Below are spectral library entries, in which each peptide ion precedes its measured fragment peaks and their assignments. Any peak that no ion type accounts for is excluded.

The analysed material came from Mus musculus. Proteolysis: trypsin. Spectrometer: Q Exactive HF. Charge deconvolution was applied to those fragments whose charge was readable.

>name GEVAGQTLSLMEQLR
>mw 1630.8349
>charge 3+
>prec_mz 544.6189
| m/z | интенсивность | отнесение |
| ---: | ---: | ---: |
| 159.076 | 17 | a2+ |
| 175.119 | 17 | y1+ |
| 187.071 | 32 | b2+ |
| 286.139 | 21 | b3+ |
| 338.676 | 6 | y5++ |
| 416.261 | 10 | y3+ |
| 601.310 | 17 | y10-NH3++ |
| 676.344 | 66 | y5+ |
| 789.429 | 19 | y6+ |
| 876.462 | 100 | y7+ |
| 1090.597 | 11 | y9+ |
$$$$
Match confidence: 99%

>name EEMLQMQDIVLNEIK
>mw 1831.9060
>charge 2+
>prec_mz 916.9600
| m/z | интенсивность | отнесение |
| ---: | ---: | ---: |
| 147.113 | 6 | y1+ |
| 217.137 | 11 | internal ML-CO |
| 228.134 | 2 | internal LN |
| 231.098 | 13 | a2+ |
| 241.082 | 11 | b2-H2O+ |
| 242.150 | 14 | internal LQ |
| 244.093 | 8 | internal QD |
| 245.132 | 6 | internal ML |
| 259.092 | 70 | b2+ |
| 260.197 | 14 | y2+ |
| 357.177 | 12 | internal QDI |
| 371.229 | 6 | y3-H2O+ |
| 372.122 | 44 | b3-H2O+ |
| 373.191 | 15 | internal MLQ |
| 375.133 | 4 | internal MQD |
| 389.239 | 9 | y3+ |
| 390.133 | 51 | b3+ |
| 456.246 | 5 | internal QDIV |
| 475.221 | 5 | a4+ |
| 485.207 | 14 | b4-H2O+ |
| 486.255 | 3 | y4-NH3+ |
| 488.218 | 4 | internal MQDI |
| 502.234 | 5 | internal EMLQ |
| 503.221 | 5 | b4+ |
| 503.282 | 28 | y4+ |
| 613.263 | 10 | b5-H2O+ |
| 616.366 | 50 | y5+ |
| 631.276 | 7 | b5+ |
| 715.435 | 34 | y6+ |
| 744.304 | 3 | b6-H2O+ |
| 762.317 | 3 | b6+ |
| 828.518 | 14 | y7+ |
| 943.546 | 36 | y8+ |
| 1054.582 | 15 | y9-NH3+ |
| 1071.605 | 51 | y9+ |
| 1185.619 | 2 | y10-NH3+ |
| 1202.646 | 100 | y10+ |
| 1312.693 | 14 | y11-H2O+ |
| 1313.679 | 35 | y11-NH3+ |
| 1330.705 | 59 | y11+ |
| 1443.790 | 26 | y12+ |
$$$$
Match confidence: 99%

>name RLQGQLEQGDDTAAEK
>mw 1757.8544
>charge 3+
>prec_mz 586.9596
| m/z | интенсивность | отнесение |
| ---: | ---: | ---: |
| 147.113 | 25 | y1+ |
| 270.192 | 7 | b2+ |
| 276.155 | 8 | y2+ |
| 347.192 | 11 | y3+ |
| 398.251 | 24 | b3+ |
| 455.271 | 6 | b4+ |
| 519.274 | 13 | y5+ |
| 555.335 | 7 | a5+ |
| 583.332 | 100 | b5+ |
| 668.421 | 35 | a6+ |
| 696.419 | 53 | b6+ |
| 806.354 | 28 | y8+ |
| 825.457 | 24 | b7+ |
| 934.405 | 7 | y9+ |
$$$$
Match confidence: 99%